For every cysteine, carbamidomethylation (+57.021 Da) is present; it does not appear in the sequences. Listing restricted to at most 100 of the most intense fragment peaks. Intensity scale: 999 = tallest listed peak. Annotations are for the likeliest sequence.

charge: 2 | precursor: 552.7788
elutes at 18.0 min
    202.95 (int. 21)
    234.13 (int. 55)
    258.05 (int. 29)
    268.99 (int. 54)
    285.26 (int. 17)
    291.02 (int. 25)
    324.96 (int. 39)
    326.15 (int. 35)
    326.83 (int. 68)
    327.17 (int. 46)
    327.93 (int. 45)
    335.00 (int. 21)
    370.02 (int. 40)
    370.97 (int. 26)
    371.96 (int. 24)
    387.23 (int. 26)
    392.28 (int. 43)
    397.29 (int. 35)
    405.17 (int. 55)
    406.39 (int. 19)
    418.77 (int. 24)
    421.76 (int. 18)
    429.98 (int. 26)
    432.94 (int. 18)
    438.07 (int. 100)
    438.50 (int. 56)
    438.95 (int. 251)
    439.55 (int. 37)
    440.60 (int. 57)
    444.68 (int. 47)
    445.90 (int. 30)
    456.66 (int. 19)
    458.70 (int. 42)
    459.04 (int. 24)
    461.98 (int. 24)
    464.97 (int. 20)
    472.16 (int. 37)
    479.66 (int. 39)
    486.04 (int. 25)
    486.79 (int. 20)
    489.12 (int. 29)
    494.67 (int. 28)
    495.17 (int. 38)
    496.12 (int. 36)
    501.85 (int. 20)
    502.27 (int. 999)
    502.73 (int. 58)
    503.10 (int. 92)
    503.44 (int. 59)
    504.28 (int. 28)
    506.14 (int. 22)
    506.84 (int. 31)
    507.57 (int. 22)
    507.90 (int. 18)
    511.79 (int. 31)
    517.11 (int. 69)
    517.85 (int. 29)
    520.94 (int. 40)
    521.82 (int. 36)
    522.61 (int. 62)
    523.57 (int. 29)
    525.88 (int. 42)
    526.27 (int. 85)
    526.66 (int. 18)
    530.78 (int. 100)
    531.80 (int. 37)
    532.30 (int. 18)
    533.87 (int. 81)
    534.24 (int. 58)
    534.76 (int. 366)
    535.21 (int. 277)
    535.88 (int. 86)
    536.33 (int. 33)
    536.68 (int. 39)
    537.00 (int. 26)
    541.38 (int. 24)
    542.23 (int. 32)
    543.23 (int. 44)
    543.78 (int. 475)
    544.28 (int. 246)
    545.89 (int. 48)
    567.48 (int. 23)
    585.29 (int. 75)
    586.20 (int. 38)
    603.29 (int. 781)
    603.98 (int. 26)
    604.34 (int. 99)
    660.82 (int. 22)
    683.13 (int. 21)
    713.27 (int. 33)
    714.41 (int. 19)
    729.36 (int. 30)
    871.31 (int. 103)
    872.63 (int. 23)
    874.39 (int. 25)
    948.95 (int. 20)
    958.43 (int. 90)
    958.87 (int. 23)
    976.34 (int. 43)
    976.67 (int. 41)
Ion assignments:
502.27 b4
603.29 y6
543.78 precursor-H2O++
871.31 b8
438.07 y8++
958.43 b9
585.29 y6-H2O
234.13 y2
392.28 y4
713.27 b6
387.23 b3
874.39 y8
714.41 b6 iso1
Likeliest peptide: VMRDPNGTSK, firm, 99%
PTMs: none
Backbone bonds with an ion: 6 of 9
Protein: Polyadenylate-binding protein 2 (PAB2, P42731)
Position in protein: 349-358
Species: Arabidopsis thaliana
Observed mass: 1103.543 Da

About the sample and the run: Organism of origin: Arabidopsis thaliana. Sample conditions: strain: Col-0; material: seedlings; time: 12 days growth; extract: Strep-Tactin affinity purification of TST-AGO1 complexes. The sample was digested using trypsin. Tandem mass spectra were obtained on Orbitrap Fusion by means of CID fragmentation. MS2 resolution: low (0.5 m/z tolerance).